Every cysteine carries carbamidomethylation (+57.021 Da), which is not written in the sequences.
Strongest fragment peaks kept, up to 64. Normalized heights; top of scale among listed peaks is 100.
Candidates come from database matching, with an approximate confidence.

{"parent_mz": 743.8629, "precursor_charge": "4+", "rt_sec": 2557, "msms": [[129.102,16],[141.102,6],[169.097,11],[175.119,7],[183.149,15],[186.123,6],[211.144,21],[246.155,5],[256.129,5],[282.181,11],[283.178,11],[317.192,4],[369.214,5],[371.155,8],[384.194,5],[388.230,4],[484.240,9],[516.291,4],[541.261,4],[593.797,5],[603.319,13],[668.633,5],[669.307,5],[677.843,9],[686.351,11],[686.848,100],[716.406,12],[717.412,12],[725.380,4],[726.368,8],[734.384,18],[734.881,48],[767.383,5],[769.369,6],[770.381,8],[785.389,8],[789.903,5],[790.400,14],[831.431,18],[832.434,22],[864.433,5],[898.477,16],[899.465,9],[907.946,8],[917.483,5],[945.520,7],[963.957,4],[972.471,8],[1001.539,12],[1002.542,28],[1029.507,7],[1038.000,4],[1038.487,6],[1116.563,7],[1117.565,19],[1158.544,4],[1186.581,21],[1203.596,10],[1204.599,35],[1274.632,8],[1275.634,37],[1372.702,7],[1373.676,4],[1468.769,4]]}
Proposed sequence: KGQQQQSLMESMQPGKPGDWELEGRK - fairly high, 90%
Modified residues: none
Formula: C125H202N38O42S2
Monoisotopic mass: 2971.4280 Da
Precursor error: -1.9 ppm
Intensity explained: 33%
Bonds covered: 10 of 25
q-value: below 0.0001
Source protein: Rho guanine nucleotide exchange factor 33 (Arhgef33, Q8BW86)
Location: 528-553
Taxon: Mus musculus
Precursor neutral mass: 2971.422 Da
Order not fixed by the main ion series: K1-G2, Q3-S7, M12-Q13, G15-K16, P17-D19, W20-K26
What each peak is: 734.881 (y13²⁺); 1186.581 (y10); 898.477 (b8); 129.102 (y1-H2O); 790.400 (y14-NH3²⁺); 283.178 (int(PGK)); 169.097 (b2-NH3); 686.351 (y12²⁺); 677.843 (y12-NH3²⁺); 899.465 (y7-H2O); 907.946 (y16²⁺); 785.389 (b7); 972.471 (y17²⁺); 726.368 (y13-NH3²⁺); 1029.507 (b9); 186.123 (b2); 593.797 (y10²⁺); 917.483 (y7); 789.903 (y14-H2O²⁺); 864.433 (y15²⁺); 384.194 (b7-H2O²⁺); 767.383 (b7-H2O); 1038.000 (y18²⁺); 1158.544 (b10); 963.957 (y17-NH3²⁺); 1468.769 (y13)

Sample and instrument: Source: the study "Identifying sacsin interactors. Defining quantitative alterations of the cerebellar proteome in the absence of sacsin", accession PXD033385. Species listed for the study: Homo sapiens and Mus musculus. Protein digestion was performed with trypsin. The data were collected using HCD fragmentation.